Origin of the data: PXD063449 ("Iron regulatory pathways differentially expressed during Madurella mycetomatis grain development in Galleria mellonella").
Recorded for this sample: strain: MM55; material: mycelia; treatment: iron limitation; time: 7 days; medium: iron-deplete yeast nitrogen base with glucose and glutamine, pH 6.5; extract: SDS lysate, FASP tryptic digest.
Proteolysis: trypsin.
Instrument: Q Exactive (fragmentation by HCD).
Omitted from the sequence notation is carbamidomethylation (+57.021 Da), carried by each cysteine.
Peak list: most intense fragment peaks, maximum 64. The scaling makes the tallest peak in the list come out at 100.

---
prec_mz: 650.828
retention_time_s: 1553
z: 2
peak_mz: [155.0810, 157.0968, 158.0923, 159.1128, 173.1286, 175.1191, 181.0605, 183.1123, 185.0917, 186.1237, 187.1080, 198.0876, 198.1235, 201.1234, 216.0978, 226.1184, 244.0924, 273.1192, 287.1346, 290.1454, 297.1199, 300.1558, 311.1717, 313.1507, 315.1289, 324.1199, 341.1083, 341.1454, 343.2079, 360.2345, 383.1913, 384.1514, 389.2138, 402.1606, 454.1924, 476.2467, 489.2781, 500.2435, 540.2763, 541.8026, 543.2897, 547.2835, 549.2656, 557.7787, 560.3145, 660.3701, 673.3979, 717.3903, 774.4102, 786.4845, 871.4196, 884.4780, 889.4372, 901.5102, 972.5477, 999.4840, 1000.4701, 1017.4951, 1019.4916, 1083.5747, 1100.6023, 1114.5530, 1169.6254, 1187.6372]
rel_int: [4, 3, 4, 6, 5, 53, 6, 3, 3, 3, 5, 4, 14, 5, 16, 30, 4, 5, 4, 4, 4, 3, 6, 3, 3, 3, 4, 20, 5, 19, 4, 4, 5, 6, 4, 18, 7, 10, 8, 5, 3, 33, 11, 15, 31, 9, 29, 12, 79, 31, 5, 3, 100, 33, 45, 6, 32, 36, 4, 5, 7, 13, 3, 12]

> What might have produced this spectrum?
VSPQDGGLASVDR (confidence 0.99)

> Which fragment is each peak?
157.0968 -> internal SP-CO, 158.0923 -> y1-NH3+, 159.1128 -> a2+, 175.1191 -> y1+, 185.0917 -> internal SP, 187.1080 -> b2+, 198.1235 -> internal PQ-CO, 216.0978 -> internal QD-CO, 226.1184 -> internal PQ, 244.0924 -> internal QD, 273.1192 -> y2-NH3+, 290.1454 -> y2+, 313.1507 -> internal SPQ, 341.1454 -> internal PQD, 389.2138 -> y3+, 476.2467 -> y4+, 500.2435 -> y10-H2O++, 547.2835 -> y5+, 549.2656 -> y11-NH3++, 557.7787 -> y11++, 660.3701 -> y6+, 717.3903 -> y7+, 774.4102 -> y8+, 871.4196 -> y9-H2O+, 889.4372 -> y9+, 999.4840 -> y10-H2O+, 1000.4701 -> y10-NH3+, 1017.4951 -> y10+, 1114.5530 -> y11+